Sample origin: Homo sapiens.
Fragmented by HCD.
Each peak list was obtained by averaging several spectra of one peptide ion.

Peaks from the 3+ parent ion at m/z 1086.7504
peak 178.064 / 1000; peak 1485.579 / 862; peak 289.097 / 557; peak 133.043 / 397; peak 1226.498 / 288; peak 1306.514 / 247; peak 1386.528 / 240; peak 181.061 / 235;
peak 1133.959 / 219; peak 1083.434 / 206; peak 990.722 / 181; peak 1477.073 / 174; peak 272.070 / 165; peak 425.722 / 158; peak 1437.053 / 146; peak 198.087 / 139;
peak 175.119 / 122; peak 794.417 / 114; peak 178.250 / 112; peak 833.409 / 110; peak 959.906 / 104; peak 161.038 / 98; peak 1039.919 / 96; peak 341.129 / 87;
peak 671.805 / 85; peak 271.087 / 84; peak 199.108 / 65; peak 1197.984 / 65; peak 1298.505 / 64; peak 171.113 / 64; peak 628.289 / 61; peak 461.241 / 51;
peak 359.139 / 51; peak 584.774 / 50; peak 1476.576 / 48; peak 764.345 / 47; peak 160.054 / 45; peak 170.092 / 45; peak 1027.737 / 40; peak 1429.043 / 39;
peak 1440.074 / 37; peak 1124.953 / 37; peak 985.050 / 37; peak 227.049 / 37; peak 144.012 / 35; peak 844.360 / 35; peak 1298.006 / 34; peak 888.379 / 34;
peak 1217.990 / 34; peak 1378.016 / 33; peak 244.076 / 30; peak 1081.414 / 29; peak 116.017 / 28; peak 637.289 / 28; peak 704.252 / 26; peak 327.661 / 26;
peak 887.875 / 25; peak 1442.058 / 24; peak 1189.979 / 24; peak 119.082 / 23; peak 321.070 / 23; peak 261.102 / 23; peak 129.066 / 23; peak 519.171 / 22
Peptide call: C(+57.02)QPTC(+57.02)C(+57.02)GQTSC(+57.02)GSSC(+57.02)GQSSSC(+57.02)APVYC(+57.02)RR, secure, 99%
Taxon: Homo sapiens; Order taken from the database: C1-Q2, G12-S13, G16-Q17, S20-C21, P23-V24, Y25-R27
Explained peaks:
y1 +R: 175.119
y4++ +YC(+57.02)R: 327.661
y6++ +PV: 425.722
y7++ +A: 461.241
y9++ +SC(+57.02): 584.774
y10++ +S: 628.289
y11++ +S: 671.805
y13++ +GQ: 764.345
y14++ +C(+57.02): 844.360
y15++ +S: 887.875
y17++ +GS: 959.906
y18++ +C(+57.02): 1039.919
y19++ +S: 1083.434
y20++ +T: 1133.959
y21++ +Q: 1197.984
y22++ +G: 1226.498
y23++ +C(+57.02): 1306.514
y24++ +C(+57.02): 1386.528
y25++ +T: 1437.053
y26++ +P: 1485.579
y26+++: 990.722
b2 +C(+57.02)Q: 289.097
y4-NH3: 637.289
y6-NH3: 833.409
y20-H2O++: 1124.953
y22-NH3++: 1217.990
y23-NH3++: 1298.006
y24-NH3++: 1378.016
y26-H2O++: 1476.576
y26-NH3++: 1477.073
b2-H2O: 271.087
b2-NH3: 272.070
a1: 133.043
a2: 261.102
internal PT-CO: 171.113
internal PT: 199.108
internal C(+57.02)C(+57.02): 321.070
internal PTC(+57.02)-H2O: 341.129
internal PTC(+57.02): 359.139
internal PTC(+57.02)C(+57.02): 519.171
internal PTC(+57.02)C(+57.02)GQ: 704.252
y15++ iso1: 888.379
y23-NH3++ iso1: 1298.505